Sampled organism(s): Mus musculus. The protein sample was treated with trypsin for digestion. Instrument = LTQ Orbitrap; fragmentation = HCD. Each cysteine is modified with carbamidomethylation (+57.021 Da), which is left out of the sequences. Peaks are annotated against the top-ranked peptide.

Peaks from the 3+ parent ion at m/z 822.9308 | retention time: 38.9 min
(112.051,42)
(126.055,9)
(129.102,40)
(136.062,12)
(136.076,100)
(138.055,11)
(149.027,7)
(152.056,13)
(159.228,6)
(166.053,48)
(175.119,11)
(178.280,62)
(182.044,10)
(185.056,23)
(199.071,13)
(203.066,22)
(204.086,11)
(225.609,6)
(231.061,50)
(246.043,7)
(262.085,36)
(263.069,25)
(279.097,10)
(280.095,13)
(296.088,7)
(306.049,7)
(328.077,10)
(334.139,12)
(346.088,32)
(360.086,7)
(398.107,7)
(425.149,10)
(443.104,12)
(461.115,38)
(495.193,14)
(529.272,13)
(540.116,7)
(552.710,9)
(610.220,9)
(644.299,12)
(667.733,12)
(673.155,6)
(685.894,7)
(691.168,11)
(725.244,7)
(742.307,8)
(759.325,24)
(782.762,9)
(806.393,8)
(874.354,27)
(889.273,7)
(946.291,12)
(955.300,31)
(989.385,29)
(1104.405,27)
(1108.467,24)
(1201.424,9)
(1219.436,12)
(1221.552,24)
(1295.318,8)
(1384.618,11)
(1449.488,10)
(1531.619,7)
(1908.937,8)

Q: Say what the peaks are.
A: 166.053 [y1 +M[Oxidation]] | 280.095 [y2 +N] | 529.272 [b4] | 644.299 [b5 +D] | 759.325 [b6 +D] | 874.354 [b7 +D] | 989.385 [b8 +D] | 495.193 [b8²⁺] | 1104.405 [b9 +D] | 552.710 [b9²⁺] | 1219.436 [b10 +D] | 610.220 [b10²⁺] | 667.733 [b11²⁺ +D] | 1449.488 [b12 +D] | 725.244 [b12²⁺] | 782.762 [b13²⁺ +D] | 955.300 [b16²⁺ +DDD] | 262.085 [y2-H2O] | 263.069 [y2-NH3] | 1201.424 [b10-H2O] | 889.273 [b15-NH3²⁺] | 946.291 [b16-H2O²⁺] | 203.066 [int(DD-CO)] | 231.061 [int(DD)] | 279.097 [int(DY)] | 346.088 [int(DDD)] | 461.115 [int(DDDD)] | 136.076 [imm. Y]

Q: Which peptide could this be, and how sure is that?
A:
  KREDDDDDDDDDDDDDYDNM[Oxidation] | confident, 99%